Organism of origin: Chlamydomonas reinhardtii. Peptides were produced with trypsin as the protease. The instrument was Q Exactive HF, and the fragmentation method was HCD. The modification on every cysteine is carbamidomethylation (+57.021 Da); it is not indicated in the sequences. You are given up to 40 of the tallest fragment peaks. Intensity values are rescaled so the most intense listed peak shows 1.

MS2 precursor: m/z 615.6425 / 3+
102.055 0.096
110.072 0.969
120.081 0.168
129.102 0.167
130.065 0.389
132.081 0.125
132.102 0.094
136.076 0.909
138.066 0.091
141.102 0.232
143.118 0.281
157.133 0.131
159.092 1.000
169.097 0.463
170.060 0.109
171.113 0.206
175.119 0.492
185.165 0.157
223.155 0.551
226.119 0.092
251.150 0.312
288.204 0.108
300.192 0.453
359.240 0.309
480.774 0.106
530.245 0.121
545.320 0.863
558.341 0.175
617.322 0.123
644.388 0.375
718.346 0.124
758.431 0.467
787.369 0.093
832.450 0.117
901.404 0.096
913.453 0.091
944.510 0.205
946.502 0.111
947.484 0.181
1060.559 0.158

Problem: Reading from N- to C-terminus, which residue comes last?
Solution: Residue: arginine (R).

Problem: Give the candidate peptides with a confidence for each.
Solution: HIDKDYEWNVWALR [99%]

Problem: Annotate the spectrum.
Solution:
m/z 175.119: y(1)
m/z 288.204: y(2)
m/z 359.240: y(3)
m/z 545.320: y(4)
m/z 644.388: y(5)
m/z 758.431: y(6)
m/z 944.510: y(7)
m/z 251.150: b(2)
m/z 901.404: b(7)
m/z 223.155: a(2)
m/z 102.055: immonium E
m/z 110.072: immonium H
m/z 136.076: immonium Y
m/z 159.092: immonium W

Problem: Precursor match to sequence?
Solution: The calculated m/z equals 615.6408; accordingly, the error equals +2.8 ppm.

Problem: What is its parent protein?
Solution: Cilia- and flagella-associated protein 206 (CHLRE_04g230340v5, A0A2K3DUY6), residues 595 to 608.

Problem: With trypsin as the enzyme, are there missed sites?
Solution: Missed after K4; count 1.